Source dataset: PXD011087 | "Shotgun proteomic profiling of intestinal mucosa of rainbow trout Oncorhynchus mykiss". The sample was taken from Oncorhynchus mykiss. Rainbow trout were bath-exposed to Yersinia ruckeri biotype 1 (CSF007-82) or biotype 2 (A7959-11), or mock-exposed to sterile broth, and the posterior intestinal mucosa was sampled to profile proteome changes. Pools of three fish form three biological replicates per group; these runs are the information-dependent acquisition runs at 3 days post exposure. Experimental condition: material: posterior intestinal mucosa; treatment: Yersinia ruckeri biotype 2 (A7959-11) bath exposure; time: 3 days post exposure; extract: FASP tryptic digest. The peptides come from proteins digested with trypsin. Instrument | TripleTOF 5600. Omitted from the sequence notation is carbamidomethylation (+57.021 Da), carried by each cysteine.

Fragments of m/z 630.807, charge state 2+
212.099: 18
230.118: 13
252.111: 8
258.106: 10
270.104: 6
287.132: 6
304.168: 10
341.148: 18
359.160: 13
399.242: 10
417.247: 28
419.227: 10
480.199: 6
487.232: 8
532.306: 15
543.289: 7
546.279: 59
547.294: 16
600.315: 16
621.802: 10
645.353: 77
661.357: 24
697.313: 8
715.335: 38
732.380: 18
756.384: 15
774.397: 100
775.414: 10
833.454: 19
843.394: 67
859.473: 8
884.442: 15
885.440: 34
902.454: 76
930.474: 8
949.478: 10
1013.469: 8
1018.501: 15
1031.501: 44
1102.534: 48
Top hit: GTAEQEVELER (confidence 99%)
PTMs: none
Formula: C51H85N15O22
Calculated monoisotopic mass: 1259.5994 Da
Share of listed intensity explained: 69%
Cleavages seen: 7 of 10
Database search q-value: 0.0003
Neutral mass: 1259.599 Da
Residues whose order the peaks leave open: G1-T2, L9-R11
Peaks accounted for: y6+ = 774.397 | y5+ = 645.353 | y7+ = 902.454 | y4+ = 546.279 | y9+ = 1102.534 | y8+ = 1031.501 | b7+ = 715.335 | y7-NH3+ = 885.440 | y3+ = 417.247 | b3-H2O+ = 212.099 | b4-H2O+ = 341.148 | y6-H2O+ = 756.384 | y7-H2O+ = 884.442 | b4+ = 359.160 | b3+ = 230.118 | y3-H2O+ = 399.242 | int. EQ = 258.106 | prec-H2O++ = 621.802 | b7-H2O+ = 697.313 | y2-NH3+ = 287.132